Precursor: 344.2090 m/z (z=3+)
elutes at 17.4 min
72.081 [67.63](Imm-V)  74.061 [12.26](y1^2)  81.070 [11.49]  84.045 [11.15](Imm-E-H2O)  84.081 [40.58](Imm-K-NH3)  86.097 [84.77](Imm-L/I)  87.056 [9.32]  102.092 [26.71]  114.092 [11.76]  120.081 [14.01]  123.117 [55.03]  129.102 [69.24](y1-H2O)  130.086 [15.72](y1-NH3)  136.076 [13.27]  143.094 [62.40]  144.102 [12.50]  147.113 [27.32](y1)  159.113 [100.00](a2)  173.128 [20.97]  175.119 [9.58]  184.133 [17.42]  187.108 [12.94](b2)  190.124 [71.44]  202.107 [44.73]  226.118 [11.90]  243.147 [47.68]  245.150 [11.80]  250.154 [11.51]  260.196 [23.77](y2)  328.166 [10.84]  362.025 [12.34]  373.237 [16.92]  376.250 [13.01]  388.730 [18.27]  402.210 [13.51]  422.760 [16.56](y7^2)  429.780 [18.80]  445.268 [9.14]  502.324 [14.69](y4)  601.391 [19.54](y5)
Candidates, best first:
- SVDKVLELK, high, 98%
Modifications: none; Chemical formula: C46H83N11O15; Mass error: -1.8 ppm; Bonds covered: 5 of 8; From protein: Heterogeneous nuclear ribonucleoprotein D-like (HNRNPDL, O14979); Organism: Homo sapiens

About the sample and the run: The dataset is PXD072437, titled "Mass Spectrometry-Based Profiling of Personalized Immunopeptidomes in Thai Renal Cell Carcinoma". Taxonomy: Homo sapiens. Sample details: material: kidney tumour tissue; clinical group: renal cell carcinoma; extract: HLA class I immunopeptides (W6/32 immunoprecipitation); fraction: 2. Sample preparation did not include digestion with a protease. The mass spectrometer used for acquisition was Q Exactive HF.